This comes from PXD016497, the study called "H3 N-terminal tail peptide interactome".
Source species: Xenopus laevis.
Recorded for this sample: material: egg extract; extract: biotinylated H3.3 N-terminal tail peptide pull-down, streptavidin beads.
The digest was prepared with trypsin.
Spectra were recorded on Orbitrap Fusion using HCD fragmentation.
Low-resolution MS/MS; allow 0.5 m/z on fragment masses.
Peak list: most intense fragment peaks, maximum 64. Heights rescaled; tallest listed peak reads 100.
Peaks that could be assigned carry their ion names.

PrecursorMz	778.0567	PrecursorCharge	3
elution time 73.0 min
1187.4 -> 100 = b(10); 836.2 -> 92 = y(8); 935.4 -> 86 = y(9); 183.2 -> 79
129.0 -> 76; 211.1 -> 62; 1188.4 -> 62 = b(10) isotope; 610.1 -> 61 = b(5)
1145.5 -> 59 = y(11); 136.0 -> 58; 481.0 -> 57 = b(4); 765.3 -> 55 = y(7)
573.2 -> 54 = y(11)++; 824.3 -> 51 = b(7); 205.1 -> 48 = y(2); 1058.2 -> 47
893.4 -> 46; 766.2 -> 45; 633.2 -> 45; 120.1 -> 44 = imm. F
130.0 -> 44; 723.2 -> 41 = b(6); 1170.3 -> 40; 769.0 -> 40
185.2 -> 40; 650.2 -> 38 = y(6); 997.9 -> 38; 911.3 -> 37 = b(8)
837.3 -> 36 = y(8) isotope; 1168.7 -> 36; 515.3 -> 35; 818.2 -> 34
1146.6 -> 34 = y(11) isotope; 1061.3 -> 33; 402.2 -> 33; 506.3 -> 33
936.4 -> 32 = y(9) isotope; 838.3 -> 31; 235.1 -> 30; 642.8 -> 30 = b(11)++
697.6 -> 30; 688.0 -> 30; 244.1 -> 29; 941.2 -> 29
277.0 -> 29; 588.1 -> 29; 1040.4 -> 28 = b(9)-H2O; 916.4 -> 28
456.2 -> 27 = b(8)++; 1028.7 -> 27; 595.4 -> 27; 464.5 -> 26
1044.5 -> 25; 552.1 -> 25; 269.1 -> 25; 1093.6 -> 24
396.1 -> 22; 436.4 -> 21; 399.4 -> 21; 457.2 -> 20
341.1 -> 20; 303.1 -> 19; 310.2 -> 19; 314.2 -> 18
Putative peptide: LTHEELTSFEPLVADSKETSV - 99%
Formula: C102H162N24O38
Calculated mass: 2331.1482 Da
Precursor error: +0.0 ppm
Share of listed intensity explained: 42%
Bonds covered: 12 of 20
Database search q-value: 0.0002
Protein match: mitogen-activated protein kinase (mapk12.S, Q7ZZX6)
Protein positions: 343-363
Protein's organism: Xenopus laevis
Precursor neutral mass: 2331.148 Da